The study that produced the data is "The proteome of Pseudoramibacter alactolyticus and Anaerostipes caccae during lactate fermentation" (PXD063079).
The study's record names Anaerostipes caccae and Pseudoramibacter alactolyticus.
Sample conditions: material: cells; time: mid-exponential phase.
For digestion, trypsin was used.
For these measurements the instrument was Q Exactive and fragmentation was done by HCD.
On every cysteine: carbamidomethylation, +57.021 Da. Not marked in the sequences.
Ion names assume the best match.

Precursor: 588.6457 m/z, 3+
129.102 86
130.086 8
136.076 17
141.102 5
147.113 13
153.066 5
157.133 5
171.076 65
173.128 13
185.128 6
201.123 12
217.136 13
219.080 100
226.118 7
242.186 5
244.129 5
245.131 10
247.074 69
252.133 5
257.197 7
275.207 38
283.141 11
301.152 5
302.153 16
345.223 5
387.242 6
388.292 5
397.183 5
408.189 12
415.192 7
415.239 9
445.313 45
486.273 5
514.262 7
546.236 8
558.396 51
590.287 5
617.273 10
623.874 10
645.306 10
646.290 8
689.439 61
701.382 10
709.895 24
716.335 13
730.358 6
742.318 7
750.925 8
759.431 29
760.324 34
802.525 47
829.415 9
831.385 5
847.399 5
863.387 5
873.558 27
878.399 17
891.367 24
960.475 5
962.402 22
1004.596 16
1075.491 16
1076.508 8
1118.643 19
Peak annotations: y_1 at 147.11, y_2 at 275.21, y_3 at 388.29, y_4 at 445.31, y_5 at 558.40, y_6 at 689.44, y_6^2+ at 345.22, y_7 at 802.53, y_8 at 873.56, y_9 at 1004.60, y_10 at 1118.64, y_11^2+ at 623.87, y_13^2+ at 709.90, y_14^2+ at 759.43, b_2 at 247.07, b_6 at 646.29, b_7 at 760.32, b_8 at 891.37, b_9 at 962.40, b_10 at 1075.49, y_1-H2O at 129.10, y_1-NH3 at 130.09, y_2-H2O at 257.20, y_13-NH3^2+ at 701.38, y_14-NH3^2+ at 750.93, b_7-H2O at 742.32, a_2 at 219.08, int(AL-CO) at 157.13, int(AL) at 185.13, int(LM-CO) at 217.14, int(IK) at 242.19, int(DK) at 244.13, int(LM) at 245.13, int(GDK) at 301.15, int(MLG) at 302.15, int(GDKN) at 415.19, int(LMLG) at 415.24
Candidate: DMVGDKNMALMLGIKK (0.99)
PTMs: none | Molecular formula: C75H134N20O22S3 | Calculated monoisotopic mass: 1762.9144 Da | Error: +0.5 ppm | Share of listed intensity explained: 75% | Protein: Putative glycolate oxidase, subunit GlcD (HMP0721_1530, E6MHP5) | Neutral mass: 1762.915 Da | Order taken from the database: D1-M2, G4-D5